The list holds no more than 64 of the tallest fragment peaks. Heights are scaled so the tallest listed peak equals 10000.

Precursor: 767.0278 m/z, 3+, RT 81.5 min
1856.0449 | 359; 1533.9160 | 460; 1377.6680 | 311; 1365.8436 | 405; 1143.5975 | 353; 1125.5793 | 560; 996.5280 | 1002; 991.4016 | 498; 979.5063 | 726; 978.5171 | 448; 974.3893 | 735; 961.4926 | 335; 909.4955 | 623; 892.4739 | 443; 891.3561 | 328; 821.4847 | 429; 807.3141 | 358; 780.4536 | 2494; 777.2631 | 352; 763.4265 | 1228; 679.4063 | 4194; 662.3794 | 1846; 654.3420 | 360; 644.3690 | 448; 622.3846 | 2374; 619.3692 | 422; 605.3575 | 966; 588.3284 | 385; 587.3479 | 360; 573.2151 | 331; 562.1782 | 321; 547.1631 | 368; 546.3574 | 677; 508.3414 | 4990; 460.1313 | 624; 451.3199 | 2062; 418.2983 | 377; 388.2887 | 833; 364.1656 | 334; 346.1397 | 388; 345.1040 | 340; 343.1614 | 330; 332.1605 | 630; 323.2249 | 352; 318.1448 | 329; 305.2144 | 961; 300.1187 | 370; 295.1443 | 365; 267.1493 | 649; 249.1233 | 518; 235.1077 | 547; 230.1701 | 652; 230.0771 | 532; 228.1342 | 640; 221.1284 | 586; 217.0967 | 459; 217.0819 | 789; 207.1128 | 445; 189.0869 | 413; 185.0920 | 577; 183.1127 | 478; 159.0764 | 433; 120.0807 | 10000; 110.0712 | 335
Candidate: INDDDSFTTFFSETGNGK[+304.2071], 0.99
PTMs: a TMTpro tag on K18
Theoretical neutral mass: 2298.0613 Da
Share of listed intensity explained: 78%
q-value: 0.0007
Measured neutral mass: 2298.062 Da
Order not shown by the fragments: I1-N2, S6-F7, T8-F10
Matched peaks:
1856.0449 | 359 "?"; 1533.9160 | 460 "?"; 1377.6680 | 311 "?"; 1365.8436 | 405 "?"; 1143.5975 | 353 "y8"; 1125.5793 | 560 "y8-H2O"; 996.5280 | 1002 "y7"; 991.4016 | 498 "b9-H2O"; 979.5063 | 726 "y7-NH3"; 978.5171 | 448 "y7-H2O"; 974.3893 | 735 "?"; 961.4926 | 335 "?"; 909.4955 | 623 "y6"; 892.4739 | 443 "y6-NH3"; 891.3561 | 328 "?"; 821.4847 | 429 "?"; 807.3141 | 358 "b7"; 780.4536 | 2494 "y5"; 777.2631 | 352 "?"; 763.4265 | 1228 "y5-NH3"; 679.4063 | 4194 "y4"; 662.3794 | 1846 "y4-NH3"; 654.3420 | 360 "?"; 644.3690 | 448 "?"; 622.3846 | 2374 "y3"; 619.3692 | 422 "?"; 605.3575 | 966 "y3-NH3"; 588.3284 | 385 "?"; 587.3479 | 360 "?"; 573.2151 | 331 "b5"; 562.1782 | 321 "?"; 547.1631 | 368 "?"; 546.3574 | 677 "?"; 508.3414 | 4990 "y2"; 460.1313 | 624 "internal NDDD"; 451.3199 | 2062 "y1"; 418.2983 | 377 "?"; 388.2887 | 833 "?"; 364.1656 | 334 "?"; 346.1397 | 388 "?"; 345.1040 | 340 "internal NDD"; 343.1614 | 330 "b3"; 332.1605 | 630 "?"; 323.2249 | 352 "?"; 318.1448 | 329 "?"; 305.2144 | 961 "intact tag"; 300.1187 | 370 "?"; 295.1443 | 365 "internal FF"; 267.1493 | 649 "internal FF-CO"; 249.1233 | 518 "internal FT"; 235.1077 | 547 "internal SF"; 230.1701 | 652 "?"; 230.0771 | 532 "internal ND"; 228.1342 | 640 "b2"; 221.1284 | 586 "internal FT-CO"; 217.0967 | 459 "internal SF-H2O"; 217.0819 | 789 "internal SE"; 207.1128 | 445 "internal SF-CO"; 189.0869 | 413 "internal SE-CO"; 185.0920 | 577 "?"; 183.1127 | 478 "?"; 159.0764 | 433 "internal TG"; 120.0807 | 10000 "imm F"; 110.0712 | 335 "?"

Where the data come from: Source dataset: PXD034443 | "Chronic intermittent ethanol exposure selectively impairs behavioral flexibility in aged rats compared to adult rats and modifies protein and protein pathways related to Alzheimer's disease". Sample: Rattus norvegicus. Recorded for this sample: material: hippocampus; time: young adult (8 weeks old at start); tmt mix: ethanol gavage and water gavage rats; fraction: 15. The protein sample was treated with trypsin for digestion. Data were collected on Q Exactive HF.